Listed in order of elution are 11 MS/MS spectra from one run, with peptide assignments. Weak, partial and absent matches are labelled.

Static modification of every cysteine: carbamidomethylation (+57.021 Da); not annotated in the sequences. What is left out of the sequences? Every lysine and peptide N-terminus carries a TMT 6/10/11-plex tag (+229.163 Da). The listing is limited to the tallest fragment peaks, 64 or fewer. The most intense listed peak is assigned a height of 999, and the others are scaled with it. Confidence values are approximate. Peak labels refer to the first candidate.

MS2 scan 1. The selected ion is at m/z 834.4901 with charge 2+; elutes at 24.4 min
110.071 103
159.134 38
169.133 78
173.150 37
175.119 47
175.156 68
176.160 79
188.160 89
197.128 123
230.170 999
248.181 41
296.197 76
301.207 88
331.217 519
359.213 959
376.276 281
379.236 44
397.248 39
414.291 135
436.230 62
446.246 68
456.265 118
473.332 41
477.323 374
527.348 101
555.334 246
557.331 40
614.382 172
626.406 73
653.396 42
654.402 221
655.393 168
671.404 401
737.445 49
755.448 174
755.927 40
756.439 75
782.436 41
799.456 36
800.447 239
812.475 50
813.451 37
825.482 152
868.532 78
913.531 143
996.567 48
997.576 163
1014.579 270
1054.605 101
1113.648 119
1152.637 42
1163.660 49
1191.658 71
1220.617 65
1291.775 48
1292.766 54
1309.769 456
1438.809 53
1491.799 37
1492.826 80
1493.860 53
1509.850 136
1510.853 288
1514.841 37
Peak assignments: {"376.28": "y(1)", "477.32": "y(2)", "614.38": "y(3)", "671.40": "y(4)", "800.45": "y(5)", "913.53": "y(6)", "1014.58": "y(7)", "1113.65": "y(8)", "557.33": "y(8)(2+)", "1309.77": "y(10)", "655.39": "y(10)(2+)", "359.21": "b(1)", "456.27": "b(2)", "555.33": "b(3)", "654.40": "b(4)", "755.45": "b(5)", "868.53": "b(6)", "997.58": "b(7)", "1054.61": "b(8)", "1191.66": "b(9)", "653.40": "y(4)-H2O", "782.44": "y(5)-H2O", "996.57": "y(7)-H2O", "737.45": "b(5)-H2O", "331.22": "a(1)", "626.41": "a(4)", "1163.66": "a(9)", "825.48": "parent-H2O(2+)", "169.13": "internal PV-CO", "197.13": "internal PV", "296.20": "internal PVV", "110.07": "imm H", "230.17": "tag ion"}
Leading candidate: EPVVTLEGHTK [firm]
Elemental formula: C69[13C]8H128N16[15N]2O22 | Protein's organism: Homo sapiens

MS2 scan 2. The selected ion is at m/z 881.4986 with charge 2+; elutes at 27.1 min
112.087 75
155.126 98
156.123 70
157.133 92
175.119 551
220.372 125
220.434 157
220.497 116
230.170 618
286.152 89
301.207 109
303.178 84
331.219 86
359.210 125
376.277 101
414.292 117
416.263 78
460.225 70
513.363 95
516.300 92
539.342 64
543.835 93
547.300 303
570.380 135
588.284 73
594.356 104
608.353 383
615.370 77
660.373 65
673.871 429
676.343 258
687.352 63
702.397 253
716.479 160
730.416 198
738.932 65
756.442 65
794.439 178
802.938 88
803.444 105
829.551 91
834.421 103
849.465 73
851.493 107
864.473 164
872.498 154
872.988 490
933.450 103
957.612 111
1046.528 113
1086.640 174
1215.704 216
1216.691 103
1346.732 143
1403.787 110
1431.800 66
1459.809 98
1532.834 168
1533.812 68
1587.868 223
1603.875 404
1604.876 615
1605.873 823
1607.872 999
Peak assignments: {"175.12": "y(1)", "303.18": "y(2)", "416.26": "y(3)", "547.30": "y(4)", "676.34": "y(5)", "933.45": "y(7)", "1046.53": "y(8)", "1403.79": "y(9)", "702.40": "y(9)(2+)", "359.21": "b(1)", "716.48": "b(2)", "829.55": "b(3)", "957.61": "b(4)", "1086.64": "b(5)", "543.84": "b(5)(2+)", "1215.70": "b(6)", "608.35": "b(6)(2+)", "1346.73": "b(7)", "673.87": "b(7)(2+)", "1459.81": "b(8)", "730.42": "b(8)(2+)", "1587.87": "b(9)", "794.44": "b(9)(2+)", "286.15": "y(2)-NH3", "331.22": "a(1)", "872.50": "parent-H2O(2+)", "872.99": "parent-NH3(2+)", "112.09": "imm R-NH3", "230.17": "tag ion"}
Leading candidate: EKLQEEMLQR [firm]
Elemental formula: C70[13C]8H134N18[15N]2O23S | Protein's organism: Homo sapiens

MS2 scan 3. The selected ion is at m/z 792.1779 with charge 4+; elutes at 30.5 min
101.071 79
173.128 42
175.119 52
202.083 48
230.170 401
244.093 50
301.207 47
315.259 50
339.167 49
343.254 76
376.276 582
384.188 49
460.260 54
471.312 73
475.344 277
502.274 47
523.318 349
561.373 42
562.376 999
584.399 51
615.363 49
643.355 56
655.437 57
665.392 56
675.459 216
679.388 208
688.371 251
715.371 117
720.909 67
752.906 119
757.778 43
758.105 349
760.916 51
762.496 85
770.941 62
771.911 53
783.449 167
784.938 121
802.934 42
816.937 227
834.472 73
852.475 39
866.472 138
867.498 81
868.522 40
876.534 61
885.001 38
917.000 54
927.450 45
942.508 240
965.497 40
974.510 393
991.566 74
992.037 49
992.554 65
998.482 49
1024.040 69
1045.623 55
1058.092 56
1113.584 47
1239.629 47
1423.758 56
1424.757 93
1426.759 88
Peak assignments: {"376.28": "y(1)", "475.34": "y(2)", "562.38": "y(3)", "675.46": "y(4)", "762.50": "y(5)", "876.53": "y(6)", "991.57": "y(7)", "460.26": "b(2)", "688.37": "b(4)", "1045.62": "b(5)", "523.32": "b(5)(2+)", "615.36": "b(7)(2+)", "679.39": "b(8)(2+)", "752.91": "b(9)(2+)", "816.94": "b(10)(2+)", "866.47": "b(11)(2+)", "917.00": "b(12)(2+)", "974.51": "b(13)(2+)", "1024.04": "b(14)(2+)", "965.50": "b(13)-H2O(2+)", "202.08": "internal NS", "244.09": "internal QD", "101.07": "imm Q", "230.17": "tag ion"}
Leading candidate: TEIDKPSQM(ox)QVTDVQDNSISVK [firm]
Elemental formula: C126[13C]12H232N31[15N]3O47S | Protein's organism: Homo sapiens

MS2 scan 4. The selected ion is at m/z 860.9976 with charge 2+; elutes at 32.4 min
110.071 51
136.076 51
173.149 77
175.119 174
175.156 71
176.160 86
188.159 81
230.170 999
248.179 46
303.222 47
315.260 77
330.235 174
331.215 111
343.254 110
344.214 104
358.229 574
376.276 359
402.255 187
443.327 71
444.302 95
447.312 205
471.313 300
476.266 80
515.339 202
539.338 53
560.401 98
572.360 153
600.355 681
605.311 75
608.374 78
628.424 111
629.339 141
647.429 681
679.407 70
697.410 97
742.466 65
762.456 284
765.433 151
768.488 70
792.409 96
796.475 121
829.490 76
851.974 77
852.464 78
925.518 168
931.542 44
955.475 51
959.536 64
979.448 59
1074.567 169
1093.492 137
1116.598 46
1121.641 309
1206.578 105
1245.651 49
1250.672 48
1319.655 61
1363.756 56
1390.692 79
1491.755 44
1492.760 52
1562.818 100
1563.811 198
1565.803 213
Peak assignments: {"376.28": "y(1)", "447.31": "y(2)", "560.40": "y(3)", "647.43": "y(4)", "762.46": "y(5)", "959.54": "b(7)", "1074.57": "b(8)", "931.54": "a(7)", "230.17": "tag ion"}
Leading candidate: GIDPFSLDSLAK [good]
Elemental formula: C73[13C]8H131N15[15N]2O23 | Protein's organism: Homo sapiens
Probably co-isolated: TALINSTGEEVAMR [z=2] - y(1) 175.12, b(2) 402.26, y(4) 476.27, b(3) 515.34, y(5) 605.31, b(4) 628.42, b(5) 742.47, y(9) 979.45, y(10) 1093.49, y(11) 1206.58, b(10) 1245.65, y(12) 1319.66, y(13) 1390.69

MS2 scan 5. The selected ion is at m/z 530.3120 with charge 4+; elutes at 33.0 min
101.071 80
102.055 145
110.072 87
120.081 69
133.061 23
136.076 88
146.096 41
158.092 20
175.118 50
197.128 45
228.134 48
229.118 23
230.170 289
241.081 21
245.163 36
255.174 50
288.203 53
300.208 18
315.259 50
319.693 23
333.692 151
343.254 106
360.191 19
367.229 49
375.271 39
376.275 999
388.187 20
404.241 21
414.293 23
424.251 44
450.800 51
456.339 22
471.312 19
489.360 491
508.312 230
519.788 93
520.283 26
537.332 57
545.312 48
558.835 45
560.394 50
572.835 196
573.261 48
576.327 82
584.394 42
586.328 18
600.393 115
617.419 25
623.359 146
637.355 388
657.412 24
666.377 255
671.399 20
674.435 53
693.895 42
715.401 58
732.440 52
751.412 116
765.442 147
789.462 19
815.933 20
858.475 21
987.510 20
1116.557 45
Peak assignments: {"376.28": "y(1)", "489.36": "y(2)", "617.42": "y(3)", "732.44": "y(4)", "343.25": "b(1)", "414.29": "b(2)", "450.80": "b(4)(2+)", "508.31": "b(5)(2+)", "572.84": "b(6)(2+)", "637.36": "b(7)(2+)", "693.90": "b(8)(2+)", "751.41": "b(9)(2+)", "600.39": "y(3)-NH3", "315.26": "a(1)", "229.12": "internal ID", "101.07": "imm Q", "102.06": "imm E", "230.17": "tag ion"}
Leading candidate: IAEKDEEIDQLK [tentative]; else IAEKDEELDQLK [tentative]
Mass alone cannot separate the I and L versions.

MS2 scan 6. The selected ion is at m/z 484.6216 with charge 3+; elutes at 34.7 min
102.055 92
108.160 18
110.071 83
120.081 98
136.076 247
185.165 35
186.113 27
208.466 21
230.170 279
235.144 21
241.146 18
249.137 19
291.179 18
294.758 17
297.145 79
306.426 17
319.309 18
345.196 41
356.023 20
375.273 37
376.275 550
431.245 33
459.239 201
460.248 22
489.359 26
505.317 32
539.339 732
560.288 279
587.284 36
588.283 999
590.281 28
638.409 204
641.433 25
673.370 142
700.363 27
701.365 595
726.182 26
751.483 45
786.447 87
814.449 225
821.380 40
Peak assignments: {"376.28": "y(1)", "539.34": "y(2)", "638.41": "y(3)", "751.48": "y(4)", "345.20": "b(1)", "459.24": "b(2)", "588.28": "b(3)", "701.37": "b(4)", "814.45": "b(5)", "431.25": "a(2)", "560.29": "a(3)", "673.37": "a(4)", "102.06": "imm E", "136.08": "imm Y", "230.17": "tag ion"}
Leading candidate: DNELLVYK [firm]
Elemental formula: C61[13C]8H112N12[15N]2O19 | Protein's organism: Homo sapiens

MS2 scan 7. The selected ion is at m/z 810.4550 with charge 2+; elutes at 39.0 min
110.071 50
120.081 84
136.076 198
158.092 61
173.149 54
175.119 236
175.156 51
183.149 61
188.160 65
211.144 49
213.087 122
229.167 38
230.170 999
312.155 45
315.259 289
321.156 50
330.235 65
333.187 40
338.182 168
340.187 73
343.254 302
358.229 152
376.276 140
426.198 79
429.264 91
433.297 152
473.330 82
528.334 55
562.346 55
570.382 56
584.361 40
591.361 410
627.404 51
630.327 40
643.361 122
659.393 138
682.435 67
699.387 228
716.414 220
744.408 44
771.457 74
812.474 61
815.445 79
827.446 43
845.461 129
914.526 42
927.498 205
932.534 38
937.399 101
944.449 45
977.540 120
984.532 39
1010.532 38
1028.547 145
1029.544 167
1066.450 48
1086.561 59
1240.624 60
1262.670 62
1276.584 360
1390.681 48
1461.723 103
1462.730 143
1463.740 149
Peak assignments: {"175.12": "y(1)", "591.36": "y(5)", "977.54": "y(9)", "1262.67": "y(12)", "358.23": "b(1)", "429.26": "b(2)", "528.33": "b(3)", "643.36": "b(4)", "744.41": "b(5)", "815.45": "b(6)", "1029.54": "b(8)", "1086.56": "b(9)", "158.09": "y(1)-NH3", "330.24": "a(1)", "716.41": "a(5)", "120.08": "imm F", "230.17": "tag ion"}
Leading candidate: QAVDTAVDGVFIR [firm]
Elemental formula: C69[13C]4H119N18[15N]O22 | Protein's organism: Homo sapiens

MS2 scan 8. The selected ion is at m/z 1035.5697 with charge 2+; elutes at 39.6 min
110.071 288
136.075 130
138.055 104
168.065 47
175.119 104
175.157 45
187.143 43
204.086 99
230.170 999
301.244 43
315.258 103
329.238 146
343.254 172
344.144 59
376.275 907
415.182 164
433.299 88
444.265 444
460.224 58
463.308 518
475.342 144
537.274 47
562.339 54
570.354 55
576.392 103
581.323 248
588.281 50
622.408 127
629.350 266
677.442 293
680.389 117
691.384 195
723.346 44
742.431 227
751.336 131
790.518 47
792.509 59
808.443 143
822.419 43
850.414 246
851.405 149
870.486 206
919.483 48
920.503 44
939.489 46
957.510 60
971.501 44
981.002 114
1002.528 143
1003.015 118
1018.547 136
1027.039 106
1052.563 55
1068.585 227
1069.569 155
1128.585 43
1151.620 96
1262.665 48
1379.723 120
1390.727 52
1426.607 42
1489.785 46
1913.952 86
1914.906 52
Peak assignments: {"376.28": "y(1)", "562.34": "y(3)", "691.38": "y(4)", "919.48": "y(6)", "1018.55": "y(7)", "1262.67": "y(9)", "1390.73": "y(10)", "1489.79": "y(11)", "329.24": "b(1)", "444.27": "b(2)", "581.32": "b(3)", "680.39": "b(4)", "808.44": "b(5)", "939.49": "b(6)", "1052.56": "b(7)", "1151.62": "b(8)", "1379.72": "b(10)", "301.24": "a(1)", "1027.04": "parent-NH3(2+)", "110.07": "imm H", "230.17": "tag ion"}
Leading candidate: VDHVQMIVLDEADK [firm]
Elemental formula: C85[13C]8H154N20[15N]2O28S | Protein's organism: Homo sapiens

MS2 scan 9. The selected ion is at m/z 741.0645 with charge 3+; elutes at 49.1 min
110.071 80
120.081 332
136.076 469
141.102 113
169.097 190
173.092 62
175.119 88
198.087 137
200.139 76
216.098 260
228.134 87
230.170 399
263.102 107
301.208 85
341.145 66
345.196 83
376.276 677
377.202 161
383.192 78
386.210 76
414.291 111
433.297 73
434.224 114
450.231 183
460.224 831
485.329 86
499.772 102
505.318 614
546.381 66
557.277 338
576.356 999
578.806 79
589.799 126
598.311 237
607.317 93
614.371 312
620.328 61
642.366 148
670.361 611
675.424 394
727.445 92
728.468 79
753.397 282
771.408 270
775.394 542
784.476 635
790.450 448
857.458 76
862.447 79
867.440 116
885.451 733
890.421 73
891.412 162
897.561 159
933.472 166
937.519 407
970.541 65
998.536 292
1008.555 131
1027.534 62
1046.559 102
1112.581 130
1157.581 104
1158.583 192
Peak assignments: {"376.28": "y(1)", "505.32": "y(2)", "576.36": "y(3)", "675.42": "y(4)", "790.45": "y(5)", "937.52": "y(6)", "1008.56": "y(7)", "345.20": "b(1)", "460.22": "b(2)", "557.28": "b(3)", "670.36": "b(4)", "771.41": "b(5)", "885.45": "b(6)", "998.54": "b(7)", "1112.58": "b(8)", "753.40": "b(5)-H2O", "867.44": "b(6)-H2O", "642.37": "a(4)", "857.46": "a(6)", "970.54": "a(7)", "173.09": "internal TA", "198.09": "internal TN-H2O", "200.14": "internal NL-CO", "216.10": "internal TN", "228.13": "internal NL", "263.10": "internal FD", "120.08": "imm F", "230.17": "tag ion"}
Leading candidate: DDPLTNLNTAFDVAEK [firm]
Elemental formula: C92[13C]8H159N21[15N]2O33 | Protein's organism: Homo sapiens
Probably co-isolated: AIAELGIYPAVDPLDSTSR [z=3] - y(1) 175.12, b(2) 414.29, y(4) 450.23, b(3) 485.33, b(4) 614.37, y(7) 775.39, b(6) 784.48, y(8) 890.42, b(7) 897.56, y(11) 1157.58

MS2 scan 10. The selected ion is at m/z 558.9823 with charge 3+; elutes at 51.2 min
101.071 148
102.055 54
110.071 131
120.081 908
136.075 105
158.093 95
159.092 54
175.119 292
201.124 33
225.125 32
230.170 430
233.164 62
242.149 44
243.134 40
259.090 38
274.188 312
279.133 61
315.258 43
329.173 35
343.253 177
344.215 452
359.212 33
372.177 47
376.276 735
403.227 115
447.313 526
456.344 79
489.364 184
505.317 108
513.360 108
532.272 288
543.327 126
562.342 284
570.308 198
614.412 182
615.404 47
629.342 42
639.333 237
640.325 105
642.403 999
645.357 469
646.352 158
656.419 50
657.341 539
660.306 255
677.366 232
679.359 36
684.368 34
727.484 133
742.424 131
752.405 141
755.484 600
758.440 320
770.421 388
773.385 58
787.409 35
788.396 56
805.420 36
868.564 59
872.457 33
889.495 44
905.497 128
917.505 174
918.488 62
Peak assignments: {"175.12": "y(1)", "274.19": "y(2)", "403.23": "y(3)", "532.27": "y(4)", "645.36": "y(5)", "758.44": "y(6)", "905.50": "y(7)", "344.22": "b(1)", "570.31": "b(3)", "657.34": "b(4)", "770.42": "b(5)", "917.51": "b(6)", "158.09": "y(1)-NH3", "639.33": "b(4)-H2O", "752.41": "b(5)-H2O", "629.34": "a(4)", "889.50": "a(6)", "201.12": "internal SL", "225.13": "internal LE-H2O", "243.13": "internal LE", "259.09": "internal EE", "372.18": "internal LEE", "102.06": "imm E", "120.08": "imm F", "230.17": "tag ion"}
Leading candidate: NPESLFLLEEVR [firm]
Elemental formula: C73[13C]4H124N17[15N]O23 | Protein's organism: Homo sapiens

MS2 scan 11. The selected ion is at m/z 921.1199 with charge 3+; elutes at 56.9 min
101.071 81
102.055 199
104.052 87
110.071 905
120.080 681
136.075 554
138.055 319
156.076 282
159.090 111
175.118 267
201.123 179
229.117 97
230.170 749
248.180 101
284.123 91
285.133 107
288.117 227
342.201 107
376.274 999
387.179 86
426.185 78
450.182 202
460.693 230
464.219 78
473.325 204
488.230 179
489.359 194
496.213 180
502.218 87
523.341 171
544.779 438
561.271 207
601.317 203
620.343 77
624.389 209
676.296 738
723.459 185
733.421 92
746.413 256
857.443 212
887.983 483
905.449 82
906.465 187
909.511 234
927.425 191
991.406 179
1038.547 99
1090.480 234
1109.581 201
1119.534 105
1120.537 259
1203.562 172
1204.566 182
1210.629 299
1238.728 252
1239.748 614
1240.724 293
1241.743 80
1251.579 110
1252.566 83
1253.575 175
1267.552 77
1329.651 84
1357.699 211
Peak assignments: {"376.27": "y(1)", "523.34": "y(2)", "624.39": "y(3)", "723.46": "y(4)", "909.51": "y(6)", "1038.55": "y(7)", "1109.58": "y(8)", "1210.63": "y(9)", "1357.70": "y(10)", "561.27": "b(3)", "676.30": "b(4)", "991.41": "b(7)", "1267.55": "b(9)", "1090.48": "b(8)-CH4SO", "1203.56": "b(9)-CH4SO", "102.06": "imm E", "104.05": "imm M", "110.07": "imm H", "120.08": "imm F", "136.08": "imm Y", "230.17": "tag ion", "1204.57": "b(9)-CH4SO isotope"}
Leading candidate: ESDDPM(ox)AYIHFTAEGEVTFK [firm]
Elemental formula: C118[13C]8H187N25[15N]2O40S | Protein's organism: Homo sapiens

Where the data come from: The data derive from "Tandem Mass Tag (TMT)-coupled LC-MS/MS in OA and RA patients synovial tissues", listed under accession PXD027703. The sample comes from Homo sapiens. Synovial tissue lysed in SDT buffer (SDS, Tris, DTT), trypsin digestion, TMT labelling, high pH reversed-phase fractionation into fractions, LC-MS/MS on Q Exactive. Sample details: run type: fraction series; material: synovial tissue; mixed groups: rheumatoid arthritis pools and osteoarthritis pools; extract: high pH reversed-phase peptide fraction. Protein digestion was performed with trypsin. Fragmentation: HCD; instrument: Q Exactive.